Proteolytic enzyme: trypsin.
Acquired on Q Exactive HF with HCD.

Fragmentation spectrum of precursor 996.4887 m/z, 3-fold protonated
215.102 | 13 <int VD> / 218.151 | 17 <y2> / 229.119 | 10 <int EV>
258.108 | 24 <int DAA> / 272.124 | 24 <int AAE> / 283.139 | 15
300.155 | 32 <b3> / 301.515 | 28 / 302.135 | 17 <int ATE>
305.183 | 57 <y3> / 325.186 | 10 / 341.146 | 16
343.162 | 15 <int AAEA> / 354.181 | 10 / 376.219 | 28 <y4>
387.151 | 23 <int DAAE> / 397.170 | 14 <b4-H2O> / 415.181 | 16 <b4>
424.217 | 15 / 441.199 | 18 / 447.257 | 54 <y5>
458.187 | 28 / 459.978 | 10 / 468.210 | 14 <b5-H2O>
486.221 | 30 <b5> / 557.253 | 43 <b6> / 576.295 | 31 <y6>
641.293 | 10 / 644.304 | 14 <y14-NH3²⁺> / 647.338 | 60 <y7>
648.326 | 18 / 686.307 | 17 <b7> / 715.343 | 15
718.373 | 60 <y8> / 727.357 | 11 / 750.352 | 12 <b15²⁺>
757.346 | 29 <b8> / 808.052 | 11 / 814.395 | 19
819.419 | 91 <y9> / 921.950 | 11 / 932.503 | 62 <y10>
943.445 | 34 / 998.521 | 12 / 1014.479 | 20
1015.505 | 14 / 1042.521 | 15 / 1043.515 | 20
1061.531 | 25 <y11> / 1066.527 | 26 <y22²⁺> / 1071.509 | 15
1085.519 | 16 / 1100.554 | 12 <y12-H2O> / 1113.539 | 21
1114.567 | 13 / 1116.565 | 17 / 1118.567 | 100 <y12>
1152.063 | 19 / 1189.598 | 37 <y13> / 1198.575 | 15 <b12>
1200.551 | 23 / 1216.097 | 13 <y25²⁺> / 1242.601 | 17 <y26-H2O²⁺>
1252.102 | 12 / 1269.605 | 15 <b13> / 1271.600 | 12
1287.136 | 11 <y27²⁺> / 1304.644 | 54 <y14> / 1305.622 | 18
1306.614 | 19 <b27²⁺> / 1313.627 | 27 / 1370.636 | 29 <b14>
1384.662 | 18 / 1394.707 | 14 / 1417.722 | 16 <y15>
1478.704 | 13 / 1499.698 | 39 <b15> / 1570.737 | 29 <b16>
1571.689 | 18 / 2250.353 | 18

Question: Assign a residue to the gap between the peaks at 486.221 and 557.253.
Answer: Delta = 71.032; match: alanine (A) (residue mass 71.037).

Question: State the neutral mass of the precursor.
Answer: 2986.444 Da, obtained as 3 × (m/z − 1.00728).

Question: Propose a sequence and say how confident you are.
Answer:
* AEVDAAEAVADRATEALDAGELTAAEAASAK, 99%

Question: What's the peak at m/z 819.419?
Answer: That's y9 at m/z 819.419, in other words the last 9 residues (TAAEAASAK), charge 1+.

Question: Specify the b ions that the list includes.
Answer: b3, b4, b5, b6, b7, b8, b12, b13, b14, b15, b16 and b27.